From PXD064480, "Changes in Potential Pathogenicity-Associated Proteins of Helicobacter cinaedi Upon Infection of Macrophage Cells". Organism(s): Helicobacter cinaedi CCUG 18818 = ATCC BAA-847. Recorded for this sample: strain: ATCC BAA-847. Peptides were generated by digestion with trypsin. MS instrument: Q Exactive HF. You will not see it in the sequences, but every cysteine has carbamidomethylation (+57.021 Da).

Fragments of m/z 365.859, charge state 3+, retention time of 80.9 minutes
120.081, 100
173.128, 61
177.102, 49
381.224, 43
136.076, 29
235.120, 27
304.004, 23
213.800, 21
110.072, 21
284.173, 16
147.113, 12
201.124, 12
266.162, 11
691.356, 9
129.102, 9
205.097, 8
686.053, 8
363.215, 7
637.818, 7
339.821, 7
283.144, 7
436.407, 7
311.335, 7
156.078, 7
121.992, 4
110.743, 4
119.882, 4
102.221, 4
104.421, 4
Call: GFSLYFPHK
Probability correct: 99%
Monoisotopic mass: 1094.5549 Da
Share of listed intensity explained: 79%
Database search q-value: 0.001
From protein: RNB-like protein (HCBAA847_0415, A0AAI8QG74)
Location: 280-288
Organism: Helicobacter cinaedi
Neutral mass: 1094.555 Da
Stretches of unproven order: G1-F2, S3-L4, Y5-F6
Identified fragments: imm(F) (120.08), int(SL-CO) (173.13), a2 (177.10), y3 (381.22), imm(Y) (136.08), int(PH) (235.12), imm(H) (110.07), y2 (284.17), y1 (147.11), int(SL) (201.12), y2-H2O (266.16), y5 (691.36), y1-H2O (129.10), b2 (205.10), y3-H2O (363.22)